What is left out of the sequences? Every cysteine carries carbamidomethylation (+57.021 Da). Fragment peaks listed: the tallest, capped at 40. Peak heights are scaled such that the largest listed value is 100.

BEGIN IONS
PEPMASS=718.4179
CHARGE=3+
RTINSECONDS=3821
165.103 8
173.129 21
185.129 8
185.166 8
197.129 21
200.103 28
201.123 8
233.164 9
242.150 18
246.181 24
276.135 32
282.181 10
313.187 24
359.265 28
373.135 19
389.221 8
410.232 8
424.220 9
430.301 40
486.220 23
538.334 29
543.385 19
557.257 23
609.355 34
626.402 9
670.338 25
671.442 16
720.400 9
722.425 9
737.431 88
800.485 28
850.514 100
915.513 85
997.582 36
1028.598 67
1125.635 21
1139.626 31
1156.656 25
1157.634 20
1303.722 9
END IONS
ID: KPALQAQLFQLDEQLALVK [high]
Mods: none; Molecular formula: C99H165N25O28; Calculated mass: 2152.2256 Da; Share of listed intensity explained: 82%; Cleavages seen: 12 of 18; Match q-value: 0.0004; Order taken from the database: K1-Q5, A6-Q7, V18-K19
Matched peaks:
246.18: y(2)
359.27: y(3)
430.30: y(4)
543.39: y(5)
671.44: y(6)
800.49: y(7)
915.51: y(8)
1028.60: y(9)
1156.66: y(10)
1303.72: y(11)
538.33: b(5)
737.43: b(7)
850.51: b(8)
997.58: b(9)
1125.64: b(10)
1139.63: y(10)-NH3
197.13: b(4)-NH3^2
720.40: b(7)-NH3
185.13: internal AL
200.10: internal QA
242.15: internal LQ
276.14: internal FQ
282.18: internal PAL
313.19: internal ALQ
373.14: internal DEQ
389.22: internal QLF
486.22: internal QLDE

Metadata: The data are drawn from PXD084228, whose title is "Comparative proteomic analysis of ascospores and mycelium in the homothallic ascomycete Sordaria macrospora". Species: Sordaria macrospora. Recorded for this sample: genotype: wild type; medium: SWG medium. Cleaved with trypsin. MS instrument: Q Exactive HF | fragmentation: HCD.